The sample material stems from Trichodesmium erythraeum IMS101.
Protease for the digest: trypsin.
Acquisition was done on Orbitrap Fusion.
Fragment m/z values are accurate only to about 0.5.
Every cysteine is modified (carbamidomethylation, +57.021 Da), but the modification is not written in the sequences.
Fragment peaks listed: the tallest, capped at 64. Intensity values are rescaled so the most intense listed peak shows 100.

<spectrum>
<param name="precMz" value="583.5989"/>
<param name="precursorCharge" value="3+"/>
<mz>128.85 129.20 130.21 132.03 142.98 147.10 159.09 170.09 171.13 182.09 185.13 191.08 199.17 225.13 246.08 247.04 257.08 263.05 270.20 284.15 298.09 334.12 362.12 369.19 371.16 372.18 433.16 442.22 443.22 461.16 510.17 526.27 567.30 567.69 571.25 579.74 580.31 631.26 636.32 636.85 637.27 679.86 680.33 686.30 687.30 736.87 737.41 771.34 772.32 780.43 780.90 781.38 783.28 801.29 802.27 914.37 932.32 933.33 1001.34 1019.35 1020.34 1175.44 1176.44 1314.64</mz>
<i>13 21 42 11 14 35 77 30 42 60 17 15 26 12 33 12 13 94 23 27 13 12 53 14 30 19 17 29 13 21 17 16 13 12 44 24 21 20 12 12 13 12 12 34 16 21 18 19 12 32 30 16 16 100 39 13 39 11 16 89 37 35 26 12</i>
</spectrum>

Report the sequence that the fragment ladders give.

Precursor record: m/z 583.5989 | charge 3+ | neutral mass 1747.775 Da.

y series (read from the C-terminus; start 19.018, water plus a proton):
y1 147.10: +128.08 = K/Q
y2 284.15: +137.05 = H
y3 371.16: +87.01 = S
y4 442.22: +71.06 = A
y5 571.25: +129.03 = E
y6 686.30: +115.05 = D
y7 801.29: +114.99 = D
y8 932.32: +131.03 = M
y9 1019.35: +87.03 = S
y ion 1175.44: +156.09 = a gap that could be R, or G + V
How far from the last y ion to MH+? 573.34 = residues not identified by this step

The b ions, taken from the N-terminus, build up from a proton (1.007):
b2 263.05: +262.04 = a gap that could be D + F, or D + M(+15.99), or M + M, or V + Y
b3 362.12: +99.07 = V
b4 461.16: +99.04 = V
b6 631.26: +170.10 = a gap that could be A + V, or G + L/I

From b 461.16, y 1175.44 and the neutral mass: 113.19 = L/I
From b 631.26, y 1175.44 and the neutral mass: 56.91 = G
From b 631.26, y 1019.35 and the neutral mass: 99.18 = V

So far the sequence reads (262.04 Da)VVLGVSMDDEASH(K/Q), with masses in place of the unread parts. Any L could be I.

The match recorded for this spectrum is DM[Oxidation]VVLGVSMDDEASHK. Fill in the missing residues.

The gap of 262.04 is DM[Oxidation], calculated 262.062.
Total: 1747.776 Da calculated, 1747.775 Da from the precursor.

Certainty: almost certain, 99%
Interpreted peaks: 132.03 b2 2+, 147.10 y1, 263.05 b2, 284.15 y2, 334.12 a3, 362.12 b3, 371.16 y3, 433.16 a4, 442.22 y4, 461.16 b4, 510.17 y9 2+, 571.25 y5, 631.26 b6, 686.30 y6, 687.30 y6 iso1, 783.28 y7-H2O, 801.29 y7, 802.27 y7 iso1, 914.37 y8-H2O, 932.32 y8, 933.33 y8 iso1, 1001.34 y9-H2O, 1019.35 y9, 1020.34 y9 iso1, 1175.44 y11, 1176.44 y11 iso1